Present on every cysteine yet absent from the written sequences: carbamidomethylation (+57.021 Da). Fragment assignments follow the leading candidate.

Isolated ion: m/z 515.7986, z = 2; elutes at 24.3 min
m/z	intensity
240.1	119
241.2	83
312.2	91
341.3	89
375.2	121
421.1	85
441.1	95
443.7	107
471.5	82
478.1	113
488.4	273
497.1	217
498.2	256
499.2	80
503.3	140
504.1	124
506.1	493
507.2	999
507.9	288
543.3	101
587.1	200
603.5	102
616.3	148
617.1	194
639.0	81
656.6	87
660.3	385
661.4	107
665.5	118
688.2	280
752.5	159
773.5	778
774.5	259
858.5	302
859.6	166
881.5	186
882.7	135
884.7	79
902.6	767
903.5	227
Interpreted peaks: 375.2: y3 +ISR, 488.4: y4 +I, 603.5: y5 +D, 660.3: y6 +G, 773.5: y7 +L, 902.6: y8 +E, 543.3: b5, 884.7: y8-H2O, 240.1: b2-H2O, 752.5: b7-NH3, 507.2: precursor-H2O++, 661.4: y6 M+1, 774.5: y7 M+1, 903.5: y8 M+1
Best match: KELGDIISR
Confidence: high
Modifications: none
Chemical formula: C44H79N13O15
Calculated mass: 1029.5819 Da
Precursor mass error: +0.8 ppm
Intensity explained: 51%
Bonds covered: 6 of 8
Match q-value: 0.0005
From protein: Ribosome-binding factor A (rbfA, P32731)
Position in protein: 14-22
Organism: Bacillus subtilis
Observed mass: 1029.583 Da
Order not fixed by the main ion series: I7-R9

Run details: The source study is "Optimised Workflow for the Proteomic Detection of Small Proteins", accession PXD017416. Sample from Bacillus subtilis subsp. subtilis str. 168. Experimental condition: strain: 168 trp+; material: cells (intracellular proteins); extract: Arg-C digest; method: LTQ Orbitrap Elite, CID. Peptide fragmentation: CID. Fragments were measured at unit resolution, so match them within 0.5 m/z.